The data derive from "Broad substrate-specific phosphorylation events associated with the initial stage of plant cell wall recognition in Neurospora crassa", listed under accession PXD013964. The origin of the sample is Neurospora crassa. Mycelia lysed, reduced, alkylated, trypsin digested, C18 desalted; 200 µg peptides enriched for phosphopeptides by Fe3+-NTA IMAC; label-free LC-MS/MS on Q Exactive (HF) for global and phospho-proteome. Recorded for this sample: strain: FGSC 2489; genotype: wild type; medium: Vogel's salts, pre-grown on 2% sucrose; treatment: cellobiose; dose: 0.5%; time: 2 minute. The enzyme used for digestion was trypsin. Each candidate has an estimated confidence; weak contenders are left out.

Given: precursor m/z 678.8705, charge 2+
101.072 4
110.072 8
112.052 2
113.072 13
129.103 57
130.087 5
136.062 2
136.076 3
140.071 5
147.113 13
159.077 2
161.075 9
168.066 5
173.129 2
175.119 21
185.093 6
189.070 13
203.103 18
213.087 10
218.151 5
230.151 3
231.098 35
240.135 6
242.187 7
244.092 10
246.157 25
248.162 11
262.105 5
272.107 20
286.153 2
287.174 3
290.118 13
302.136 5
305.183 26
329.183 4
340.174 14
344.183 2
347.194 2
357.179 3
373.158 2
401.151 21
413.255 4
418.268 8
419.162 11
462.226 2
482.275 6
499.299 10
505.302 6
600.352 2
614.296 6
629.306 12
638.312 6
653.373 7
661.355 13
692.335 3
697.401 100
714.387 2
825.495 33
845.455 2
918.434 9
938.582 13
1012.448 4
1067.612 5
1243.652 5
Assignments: y1 +R at 175.119 | y4 +PVQ at 499.299 | y5 +T at 600.352 | y6 +P at 697.401 | y7 +K at 825.495 | y7 2+ at 413.255 | y8 +I at 938.582 | y9 +E at 1067.612 | b2 +GM at 189.070 | b3 +T at 290.118 | b4 +E at 419.162 | y2-NH3 at 286.153 | y4-NH3 at 482.275 | b3-H2O at 272.107 | b4-H2O at 401.151 | a2 at 161.075 | int. TE-CO at 203.103 | int. TE-H2O at 213.087 | int. TE at 231.098 | int. IK at 242.187 | int. TEI at 344.183 | immonium Q at 101.072
Top hit: GMTEIKPTPVQR, probability 99%
Molecular formula: C58H101N17O18S
Mass error: +2.5 ppm
Explained intensity: 52%
Bond coverage: 8 of 11
Source protein: ATP-dependent RNA helicase mrh4, mitochondrial (drh-15, Q7SBR1)
Residues the ladder does not order: G1-M2, P9-Q11